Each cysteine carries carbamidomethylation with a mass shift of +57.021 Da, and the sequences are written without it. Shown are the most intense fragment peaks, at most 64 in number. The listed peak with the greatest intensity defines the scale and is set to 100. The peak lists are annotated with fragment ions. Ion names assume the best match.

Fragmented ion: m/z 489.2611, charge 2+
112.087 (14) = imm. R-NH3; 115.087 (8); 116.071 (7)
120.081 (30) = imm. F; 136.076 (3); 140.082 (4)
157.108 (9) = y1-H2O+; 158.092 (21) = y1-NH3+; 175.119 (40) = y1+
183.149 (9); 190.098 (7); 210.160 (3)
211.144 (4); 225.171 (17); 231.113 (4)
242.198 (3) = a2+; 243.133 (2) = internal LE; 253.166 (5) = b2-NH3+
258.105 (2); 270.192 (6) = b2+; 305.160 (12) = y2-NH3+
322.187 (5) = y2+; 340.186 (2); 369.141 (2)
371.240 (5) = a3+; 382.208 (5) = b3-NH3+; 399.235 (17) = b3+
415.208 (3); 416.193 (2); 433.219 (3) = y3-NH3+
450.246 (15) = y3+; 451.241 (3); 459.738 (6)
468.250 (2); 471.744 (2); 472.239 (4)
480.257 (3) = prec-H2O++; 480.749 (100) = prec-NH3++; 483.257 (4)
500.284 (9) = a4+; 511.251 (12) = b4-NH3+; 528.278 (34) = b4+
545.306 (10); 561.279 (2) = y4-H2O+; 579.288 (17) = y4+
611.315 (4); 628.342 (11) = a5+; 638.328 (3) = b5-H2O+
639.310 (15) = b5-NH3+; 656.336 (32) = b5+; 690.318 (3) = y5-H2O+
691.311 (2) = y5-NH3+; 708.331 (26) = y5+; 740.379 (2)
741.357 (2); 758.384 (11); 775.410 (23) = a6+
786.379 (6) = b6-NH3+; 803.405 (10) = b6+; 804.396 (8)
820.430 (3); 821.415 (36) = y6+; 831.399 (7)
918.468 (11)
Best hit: RLEEQFR
Reliability: high, 99%
Modified residues: none | Molecular formula: C42H68N14O13 | Precursor mass error: -1.4 ppm

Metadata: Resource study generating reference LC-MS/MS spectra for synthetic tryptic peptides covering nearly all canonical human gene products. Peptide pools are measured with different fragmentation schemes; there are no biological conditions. Conditions of this sample: run type: standard. Method used for fragmentation: HCD. Origin: chemical peptide synthesis.